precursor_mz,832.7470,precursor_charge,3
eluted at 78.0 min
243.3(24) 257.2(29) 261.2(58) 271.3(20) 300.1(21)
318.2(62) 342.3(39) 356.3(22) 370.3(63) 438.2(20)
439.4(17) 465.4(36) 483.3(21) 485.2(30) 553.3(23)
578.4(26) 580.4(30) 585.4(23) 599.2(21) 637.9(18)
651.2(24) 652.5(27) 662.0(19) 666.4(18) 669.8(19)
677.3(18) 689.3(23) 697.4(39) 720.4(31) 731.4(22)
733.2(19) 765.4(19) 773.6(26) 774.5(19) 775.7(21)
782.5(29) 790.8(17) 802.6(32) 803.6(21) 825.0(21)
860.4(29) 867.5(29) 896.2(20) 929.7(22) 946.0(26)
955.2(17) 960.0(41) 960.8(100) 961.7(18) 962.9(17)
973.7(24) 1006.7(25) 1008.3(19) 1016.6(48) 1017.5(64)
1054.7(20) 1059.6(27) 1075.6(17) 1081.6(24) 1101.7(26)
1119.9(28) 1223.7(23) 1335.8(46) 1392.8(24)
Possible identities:
- LGGAALDVFEQEPHVPEELFGLE | 99%
Elemental formula: C114H170N26O37
Error: -1.1 ppm
Explained intensity: 35%
Bonds covered: 11 of 22
Taxon: Arabidopsis thaliana
Neutral mass: 2495.219 Da
Order not shown by the fragments: L1-A5, D7-V8, F9-Q11, E12-P13, P16-E18, L22-E23
Explained peaks: 261.2 is y2; 271.3 is a4; 318.2 is y3; 342.3 is a5; 370.3 is b5; 465.4 is y4; 483.3 is b6; 578.4 is y5; 580.4 is b7-H2O; 585.4 is y10++; 689.3 is y6-H2O or y12-H2O++; 697.4 is b8; 733.2 is b14++; 773.6 is b15-H2O++; 782.5 is b15++; 960.0 is b18++; 1016.6 is b19++; 1101.7 is b11

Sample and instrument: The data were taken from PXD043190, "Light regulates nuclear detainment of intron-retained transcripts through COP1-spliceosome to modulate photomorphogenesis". Taxonomy: Arabidopsis thaliana. Conditions of this sample: genotype: DCS4 overexpression (Flag tag); treatment: immunoprecipitation bait DCS4 (Flag tag). The digesting enzyme was trypsin. Acquired on Orbitrap Fusion with HCD. Fragment m/z values are accurate only to about 0.5.